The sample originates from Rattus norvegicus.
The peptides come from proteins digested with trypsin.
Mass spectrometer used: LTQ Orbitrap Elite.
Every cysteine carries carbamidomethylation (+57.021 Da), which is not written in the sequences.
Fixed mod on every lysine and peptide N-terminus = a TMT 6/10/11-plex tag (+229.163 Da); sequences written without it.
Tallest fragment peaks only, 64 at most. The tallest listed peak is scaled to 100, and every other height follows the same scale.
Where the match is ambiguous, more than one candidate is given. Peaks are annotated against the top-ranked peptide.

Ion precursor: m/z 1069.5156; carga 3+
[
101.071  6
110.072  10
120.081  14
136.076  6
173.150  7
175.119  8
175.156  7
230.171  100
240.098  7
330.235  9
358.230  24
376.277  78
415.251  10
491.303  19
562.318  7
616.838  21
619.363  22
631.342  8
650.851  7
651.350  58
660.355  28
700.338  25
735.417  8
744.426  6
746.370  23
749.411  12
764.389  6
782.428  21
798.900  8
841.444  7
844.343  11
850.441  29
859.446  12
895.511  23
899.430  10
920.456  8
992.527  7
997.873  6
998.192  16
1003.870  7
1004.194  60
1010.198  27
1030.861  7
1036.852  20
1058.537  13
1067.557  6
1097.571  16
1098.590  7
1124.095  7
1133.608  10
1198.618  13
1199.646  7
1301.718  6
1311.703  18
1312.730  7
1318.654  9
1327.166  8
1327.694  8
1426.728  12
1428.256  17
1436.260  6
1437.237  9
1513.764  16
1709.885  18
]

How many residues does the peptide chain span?
21 residues in total.

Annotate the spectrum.
101.071 immonium Q, 120.081 immonium F, 136.076 immonium Y, 230.171 cleaved tag, 330.235 a1, 358.230 b1, 376.277 y1, 415.251 b2, 491.303 y2, 562.318 b3, 616.838 b7-H3PO4^2+, 619.363 y3, 631.342 b4-H3PO4, 700.338 b8-H3PO4^2+, 746.370 b5-H3PO4, 782.428 y4, 844.343 b5, 895.511 y5, 899.430 b12-H3PO4^2+, 992.527 y6-H2O, 1036.852 precursor-H3PO4^3+, 1097.571 y7, 1198.618 y8, 1311.703 y9, 1426.728 y10, 1513.764 y11, 1709.885 y13

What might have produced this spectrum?
QGFS(ph)DKES(ph)PVSDLTSDLYQDK
Posterior probability: 0.98
Could also be: none close

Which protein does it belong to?
Microtubule-associated protein 1B (Map1b, P15205), residues 1429 to 1449.

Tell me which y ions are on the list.
y1, y2, y3, y4, y5, y7, y8, y9, y10, y11 and y13.

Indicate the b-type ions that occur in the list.
b1, b2, b3 and b5.

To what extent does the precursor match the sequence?
The m/z should be 1069.5099 in theory, so the error is +5.4 ppm.